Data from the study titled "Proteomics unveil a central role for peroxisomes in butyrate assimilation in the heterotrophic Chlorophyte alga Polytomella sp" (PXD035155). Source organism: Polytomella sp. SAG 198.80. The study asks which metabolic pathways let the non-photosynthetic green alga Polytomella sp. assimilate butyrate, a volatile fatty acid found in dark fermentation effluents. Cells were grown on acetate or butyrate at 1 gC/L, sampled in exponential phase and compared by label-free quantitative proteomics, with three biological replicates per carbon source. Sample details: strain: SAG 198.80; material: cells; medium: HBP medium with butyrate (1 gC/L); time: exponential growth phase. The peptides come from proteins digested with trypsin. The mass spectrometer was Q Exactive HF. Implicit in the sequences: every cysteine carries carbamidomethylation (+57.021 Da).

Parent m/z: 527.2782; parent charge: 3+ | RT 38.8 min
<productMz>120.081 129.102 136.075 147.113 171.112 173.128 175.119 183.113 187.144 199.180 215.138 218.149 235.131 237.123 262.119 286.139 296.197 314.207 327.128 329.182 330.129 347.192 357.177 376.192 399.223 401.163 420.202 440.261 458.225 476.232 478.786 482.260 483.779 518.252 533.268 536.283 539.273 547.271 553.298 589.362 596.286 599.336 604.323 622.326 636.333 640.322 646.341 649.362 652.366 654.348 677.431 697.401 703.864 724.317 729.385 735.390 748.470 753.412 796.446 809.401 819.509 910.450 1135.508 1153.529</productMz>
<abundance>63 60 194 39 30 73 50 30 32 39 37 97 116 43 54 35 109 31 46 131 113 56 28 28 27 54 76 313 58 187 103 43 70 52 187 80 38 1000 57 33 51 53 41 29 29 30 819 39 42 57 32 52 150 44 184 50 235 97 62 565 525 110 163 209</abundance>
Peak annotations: 129.102 y1-H2O, 136.075 imm Y, 147.113 y1, 171.112 LG internal, 173.128 a2, 183.113 b2-H2O, 187.144 TL-CO internal, 215.138 TL internal, 218.149 y2, 286.139 LGD internal, 296.197 b3-H2O, 314.207 b3, 329.182 y3-H2O, 330.129 AEE internal, 347.192 y3, 357.177 LGDA internal, 399.223 LLGD internal, 401.163 AEEA internal, 458.225 y4-H2O, 476.232 y4, 547.271 y5, 599.336 b6, 646.341 y6, 652.366 b7-H2O, 753.412 b8-H2O, 809.401 y7, 910.450 y8, 1153.529 y11
Sequence: VTLLGDATYVAEEAK (secure)
Mods: none
Formula: C70H114N16O25
Theoretical neutral mass: 1578.8141 Da
Intensity explained: 57%
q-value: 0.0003
Protein: Phosphate acetyltransferase (PPAR00522_LOCUS16379, A0A7S0VCB8)
Neutral mass: 1578.813 Da